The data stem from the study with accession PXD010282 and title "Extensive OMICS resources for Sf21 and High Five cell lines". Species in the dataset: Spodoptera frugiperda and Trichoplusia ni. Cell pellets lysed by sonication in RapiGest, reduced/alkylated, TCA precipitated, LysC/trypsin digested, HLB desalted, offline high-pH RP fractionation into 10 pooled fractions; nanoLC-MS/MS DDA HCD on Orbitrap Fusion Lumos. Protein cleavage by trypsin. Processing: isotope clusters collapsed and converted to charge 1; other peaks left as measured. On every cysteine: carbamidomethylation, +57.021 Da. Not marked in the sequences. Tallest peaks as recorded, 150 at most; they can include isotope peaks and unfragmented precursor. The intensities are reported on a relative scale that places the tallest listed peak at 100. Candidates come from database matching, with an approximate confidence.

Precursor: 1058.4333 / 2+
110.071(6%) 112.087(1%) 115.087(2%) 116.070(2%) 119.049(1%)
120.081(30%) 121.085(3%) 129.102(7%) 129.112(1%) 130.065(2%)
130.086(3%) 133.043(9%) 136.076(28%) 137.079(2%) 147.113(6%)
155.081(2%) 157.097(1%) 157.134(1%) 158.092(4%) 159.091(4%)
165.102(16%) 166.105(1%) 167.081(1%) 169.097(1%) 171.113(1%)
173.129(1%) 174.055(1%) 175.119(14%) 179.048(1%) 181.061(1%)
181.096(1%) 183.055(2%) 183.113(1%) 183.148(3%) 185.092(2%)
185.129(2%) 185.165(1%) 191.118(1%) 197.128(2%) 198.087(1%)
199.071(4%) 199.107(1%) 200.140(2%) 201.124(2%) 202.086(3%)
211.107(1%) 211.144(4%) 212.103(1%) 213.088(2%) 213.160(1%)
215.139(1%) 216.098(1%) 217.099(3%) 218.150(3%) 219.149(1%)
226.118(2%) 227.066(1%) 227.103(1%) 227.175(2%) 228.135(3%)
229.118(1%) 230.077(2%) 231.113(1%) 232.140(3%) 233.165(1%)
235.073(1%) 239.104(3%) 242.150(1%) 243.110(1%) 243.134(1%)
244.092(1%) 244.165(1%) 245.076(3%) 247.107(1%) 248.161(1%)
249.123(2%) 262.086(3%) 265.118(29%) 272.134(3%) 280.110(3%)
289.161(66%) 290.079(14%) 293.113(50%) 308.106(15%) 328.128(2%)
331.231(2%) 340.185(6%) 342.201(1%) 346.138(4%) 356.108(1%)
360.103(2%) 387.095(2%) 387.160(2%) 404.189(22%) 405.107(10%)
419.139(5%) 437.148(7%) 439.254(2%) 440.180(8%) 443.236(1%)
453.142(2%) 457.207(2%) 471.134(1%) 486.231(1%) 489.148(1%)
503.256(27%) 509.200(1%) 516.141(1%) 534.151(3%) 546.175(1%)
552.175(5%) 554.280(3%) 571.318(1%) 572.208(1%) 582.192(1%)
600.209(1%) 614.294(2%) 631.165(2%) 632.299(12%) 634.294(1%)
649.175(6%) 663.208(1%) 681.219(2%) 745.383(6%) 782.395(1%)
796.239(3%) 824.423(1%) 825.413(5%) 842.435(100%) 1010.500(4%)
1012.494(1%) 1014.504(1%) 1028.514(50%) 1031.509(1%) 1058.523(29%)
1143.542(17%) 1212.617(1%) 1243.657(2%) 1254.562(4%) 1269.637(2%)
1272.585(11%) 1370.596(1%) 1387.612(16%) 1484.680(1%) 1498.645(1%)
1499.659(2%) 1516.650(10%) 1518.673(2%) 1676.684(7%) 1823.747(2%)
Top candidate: YEFCEDEDWPLEVDGGR (0.99)
Elemental formula: C92H126N22O34S
Monoisotopic mass: 2114.8528 Da
Explained intensity: 78%
Bonds covered: 15 of 16
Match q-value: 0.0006
Residues whose order the peaks leave open: Y1-E2
Fragment annotation: 842.435 y8; 289.161 y3; 293.113 b2; 1028.514 y9; 120.081 imm F; 265.118 a2; 136.076 imm Y; 503.256 y5; 404.189 y4; 1143.542 y10; 1387.612 y12; 308.106 internal FC; 290.079 internal CE; 175.119 y1; 632.299 y6; 1272.585 y11; 405.107 internal CED; 1516.650 y13; 133.043 imm C(cam); 440.180 b3; 437.148 internal EFC; 1676.684 y14; 745.383 y7; 340.185 internal PLE; 552.175 internal FCED; 825.413 y8-NH3; 419.139 internal EFC-H2O; 1010.500 y9-H2O; 158.092 y1-NH3; 159.091 imm W; 1254.562 y11-H2O; 211.144 internal PL; 245.076 internal ED; 534.151 internal CEDE; 183.148 internal PL-CO; 262.086 internal CE-CO; 232.140 y2; 121.085 imm F 13C; 280.110 internal FC-CO; 554.280 internal PLEVD; 272.134 y3-NH3; 614.294 y6-H2O; 201.124 internal EV-CO; 387.160 y4-NH3; 1823.747 y15; 439.254 internal PLEV; 137.079 imm Y 13C; 387.095 internal CED-H2O; 360.103 internal DED; 1499.659 y13-H2O 13C; 230.077 internal DGG; 229.118 internal EV; 243.134 internal LE; 824.423 y8-H2O; 112.087 imm R-NH3; 342.201 internal LEV; 1498.645 y13-H2O; 227.066 internal ED-H2O; 211.107 internal EV-H2O; 489.148 internal EDED; 1370.596 y12-NH3; 600.209 b4; 486.231 y5-NH3; 215.139 internal LE-CO; 129.112 imm R; 546.175 internal DEDW